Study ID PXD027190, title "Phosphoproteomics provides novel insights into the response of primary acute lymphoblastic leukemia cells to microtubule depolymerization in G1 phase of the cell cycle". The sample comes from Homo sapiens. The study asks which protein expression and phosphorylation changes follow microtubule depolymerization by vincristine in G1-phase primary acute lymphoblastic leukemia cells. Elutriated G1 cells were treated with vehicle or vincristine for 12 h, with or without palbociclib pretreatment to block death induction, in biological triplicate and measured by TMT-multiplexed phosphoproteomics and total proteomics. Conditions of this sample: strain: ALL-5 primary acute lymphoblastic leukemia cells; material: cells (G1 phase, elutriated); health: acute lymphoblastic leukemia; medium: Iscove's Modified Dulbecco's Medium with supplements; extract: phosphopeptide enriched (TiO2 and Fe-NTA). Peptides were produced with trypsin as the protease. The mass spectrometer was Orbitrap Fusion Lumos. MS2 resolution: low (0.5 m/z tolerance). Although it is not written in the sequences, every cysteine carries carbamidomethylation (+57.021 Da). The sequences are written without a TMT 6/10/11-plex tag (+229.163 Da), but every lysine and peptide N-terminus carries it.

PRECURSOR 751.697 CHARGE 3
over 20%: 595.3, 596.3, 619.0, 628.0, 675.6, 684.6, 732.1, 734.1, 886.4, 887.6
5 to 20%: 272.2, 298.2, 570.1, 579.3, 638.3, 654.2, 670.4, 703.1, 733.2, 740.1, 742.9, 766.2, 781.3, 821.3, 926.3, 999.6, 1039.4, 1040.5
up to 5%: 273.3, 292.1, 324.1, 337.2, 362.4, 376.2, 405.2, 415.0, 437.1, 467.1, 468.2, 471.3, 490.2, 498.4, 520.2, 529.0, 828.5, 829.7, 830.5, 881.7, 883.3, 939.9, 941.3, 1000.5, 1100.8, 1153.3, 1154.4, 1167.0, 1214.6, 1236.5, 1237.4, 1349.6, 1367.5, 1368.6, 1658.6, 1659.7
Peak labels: [(272.2, "y(2)+"), (595.3, "y(5)+"), (298.2, "y(5)++"), (886.4, "y(7)+"), (999.6, "y(8)+"), (1214.6, "y(10)+"), (468.2, "b(2)+"), (926.3, "b(7)+"), (1039.4, "b(8)+"), (628.0, "b(10)++"), (1367.5, "b(11)+"), (684.6, "b(11)++"), (766.2, "b(12)++"), (828.5, "b(7)-H3PO4+"), (1236.5, "b(10)-H2O+"), (619.0, "b(10)-H2O++"), (1349.6, "b(11)-H2O+"), (675.6, "b(11)-H2O++"), (1000.5, "y(8)+ M+1"), (1040.5, "b(8)+ M+1"), (1237.4, "b(10)-H2O+ M+1"), (1368.6, "b(11)+ M+1")]
Potential peptides:
- AS(+79.97)QSAGDINTIYQPPEPR - 65%
- ASQS(+79.97)AGDINTIYQPPEPR - 35%
Positional isomers that this scan does not fully resolve.
Observed mass: 2252.069 Da